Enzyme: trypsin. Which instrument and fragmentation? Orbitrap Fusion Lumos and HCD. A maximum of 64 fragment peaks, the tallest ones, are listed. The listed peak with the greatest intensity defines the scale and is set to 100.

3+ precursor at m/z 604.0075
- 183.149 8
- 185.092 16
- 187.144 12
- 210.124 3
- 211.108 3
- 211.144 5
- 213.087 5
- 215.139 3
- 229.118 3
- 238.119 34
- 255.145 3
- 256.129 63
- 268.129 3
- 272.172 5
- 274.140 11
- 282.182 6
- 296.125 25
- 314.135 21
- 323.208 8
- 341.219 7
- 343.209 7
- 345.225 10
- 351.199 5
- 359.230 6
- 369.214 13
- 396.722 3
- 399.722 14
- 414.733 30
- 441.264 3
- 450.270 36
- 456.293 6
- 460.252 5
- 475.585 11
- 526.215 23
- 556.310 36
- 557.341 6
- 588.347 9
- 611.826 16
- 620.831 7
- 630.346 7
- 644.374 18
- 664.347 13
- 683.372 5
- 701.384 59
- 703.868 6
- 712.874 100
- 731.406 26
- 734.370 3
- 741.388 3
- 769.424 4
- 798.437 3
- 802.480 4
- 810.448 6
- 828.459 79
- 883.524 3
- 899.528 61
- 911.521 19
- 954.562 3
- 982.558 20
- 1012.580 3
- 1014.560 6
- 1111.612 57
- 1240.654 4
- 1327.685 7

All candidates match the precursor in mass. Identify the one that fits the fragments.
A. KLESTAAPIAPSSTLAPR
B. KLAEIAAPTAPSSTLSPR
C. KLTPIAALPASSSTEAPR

It is A, KLESTAAPIAPSSTLAPR. The b and y ion matches total 16 for A, 1 for B and 2 for C.

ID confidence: 99%
Ions assigned: 828.46 = y8, 256.13 = int(APS), 701.38 = b7, 238.12 = int(APS-H2O), 414.73 = y8²⁺, 731.41 = y7, 982.56 = b10, 911.52 = b9, 644.37 = y6, 399.72 = b8²⁺, 369.21 = int(IAPS), 343.21 = y3, 630.35 = b6, 557.34 = y5, 456.29 = y4, 282.18 = int(API), 810.45 = y8-H2O, 683.37 = b7-H2O, 272.17 = y2, 351.20 = b7²⁺, 798.44 = b8, 1012.58 = y10, 255.15 = y2-NH3, 954.56 = a10, 883.52 = a9
Probable co-eluting peptide: ATTIPSEPDPTIKDAVR [z=3] - 274.14 = b3, 345.23 = y3, 460.25 = y4, 588.35 = y5, 802.48 = y7, 899.53 = y8, 1014.56 = y9, 1111.61 = y10, 1240.65 = y11, 1327.69 = y12